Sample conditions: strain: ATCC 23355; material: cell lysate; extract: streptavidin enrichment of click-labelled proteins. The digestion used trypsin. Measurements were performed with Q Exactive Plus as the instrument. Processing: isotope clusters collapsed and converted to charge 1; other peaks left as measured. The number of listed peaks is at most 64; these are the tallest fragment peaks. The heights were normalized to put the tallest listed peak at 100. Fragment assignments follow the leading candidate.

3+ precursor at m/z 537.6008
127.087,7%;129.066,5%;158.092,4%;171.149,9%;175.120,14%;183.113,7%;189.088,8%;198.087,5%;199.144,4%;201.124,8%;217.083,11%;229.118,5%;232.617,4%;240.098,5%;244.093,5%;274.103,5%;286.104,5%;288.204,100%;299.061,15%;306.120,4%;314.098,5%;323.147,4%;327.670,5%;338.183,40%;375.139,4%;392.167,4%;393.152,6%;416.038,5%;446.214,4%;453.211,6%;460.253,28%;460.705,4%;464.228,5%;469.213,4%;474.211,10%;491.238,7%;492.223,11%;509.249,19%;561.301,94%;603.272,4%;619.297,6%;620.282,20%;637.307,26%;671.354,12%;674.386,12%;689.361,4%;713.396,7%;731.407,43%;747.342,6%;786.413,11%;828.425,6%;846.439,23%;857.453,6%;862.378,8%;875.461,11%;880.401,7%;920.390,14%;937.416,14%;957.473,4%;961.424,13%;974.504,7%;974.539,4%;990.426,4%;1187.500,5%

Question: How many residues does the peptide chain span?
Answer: It contains 15 residues.

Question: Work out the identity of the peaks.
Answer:
175.120 y1
288.204 y2
460.253 y4
561.301 y5
674.386 y6
731.407 y7
846.439 y8
323.147 b3
509.249 b5
637.307 b6
880.401 b8
937.416 b9
469.213 b9++
713.396 y7-H2O
828.425 y8-H2O
957.473 y9-NH3
306.120 b3-NH3
392.167 b4-H2O
393.152 b4-NH3
491.238 b5-H2O
492.223 b5-NH3
619.297 b6-H2O
620.282 b6-NH3
862.378 b8-H2O
920.390 b9-NH3
158.092 a2
201.124 internal-DL-CO
229.118 internal-DL
244.093 internal-QD
274.103 internal-TGD

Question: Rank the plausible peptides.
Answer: QGHSVQQDGLTGDLR (almost certain, 99%)